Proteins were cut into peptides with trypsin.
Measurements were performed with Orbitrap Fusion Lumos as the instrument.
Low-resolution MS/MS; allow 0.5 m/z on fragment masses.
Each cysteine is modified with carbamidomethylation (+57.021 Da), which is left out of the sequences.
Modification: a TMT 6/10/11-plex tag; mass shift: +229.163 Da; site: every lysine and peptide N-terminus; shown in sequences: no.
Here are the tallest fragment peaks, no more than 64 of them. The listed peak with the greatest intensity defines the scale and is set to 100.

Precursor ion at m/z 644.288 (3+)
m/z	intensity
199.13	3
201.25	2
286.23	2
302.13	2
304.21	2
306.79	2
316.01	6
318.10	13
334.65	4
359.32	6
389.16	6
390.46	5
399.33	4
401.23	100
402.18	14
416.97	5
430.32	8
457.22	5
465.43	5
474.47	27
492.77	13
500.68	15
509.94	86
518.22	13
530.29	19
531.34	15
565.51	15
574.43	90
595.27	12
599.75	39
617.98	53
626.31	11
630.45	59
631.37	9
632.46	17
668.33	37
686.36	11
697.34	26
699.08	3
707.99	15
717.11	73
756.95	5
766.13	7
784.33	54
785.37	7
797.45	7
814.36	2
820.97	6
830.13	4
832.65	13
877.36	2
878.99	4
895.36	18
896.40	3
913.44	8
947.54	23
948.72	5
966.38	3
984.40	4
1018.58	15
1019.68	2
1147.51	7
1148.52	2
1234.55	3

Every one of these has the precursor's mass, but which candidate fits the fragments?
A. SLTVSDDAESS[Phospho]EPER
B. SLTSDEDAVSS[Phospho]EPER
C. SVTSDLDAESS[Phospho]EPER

Answer: A
The b and y ion matches total 19 for A, 12 for B and 16 for C.

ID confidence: secure
Ion assignments: y2 at 304.21 | y3 at 401.23 | y3^2+ at 201.25 | y4 at 530.29 | y5 at 697.34 | y6 at 784.33 | y7 at 913.44 | y7^2+ at 457.22 | y8 at 984.40 | y8^2+ at 492.77 | b2 at 430.32 | b4 at 630.45 | b6 at 832.65 | b7 at 947.54 | b7^2+ at 474.47 | b8 at 1018.58 | b8^2+ at 509.94 | b9 at 1147.51 | b9^2+ at 574.43 | b10 at 1234.55 | b10^2+ at 617.98 | b14^2+ at 878.99 | y2-18 at 286.23 | y6-98 at 686.36 | y7-18 at 895.36 | y8-18 at 966.38 | b7-18^2+ at 465.43 | b9-18^2+ at 565.51 | b12-98^2+ at 717.11 | b12-18^2+ at 756.95 | b14-98^2+ at 830.13 | y3 iso1 at 402.18 | b4 iso1 at 631.37 | y6 iso1 at 785.37 | y7-18 iso1 at 896.40 | b7 iso1 at 948.72 | b8 iso1 at 1019.68 | b9 iso1 at 1148.52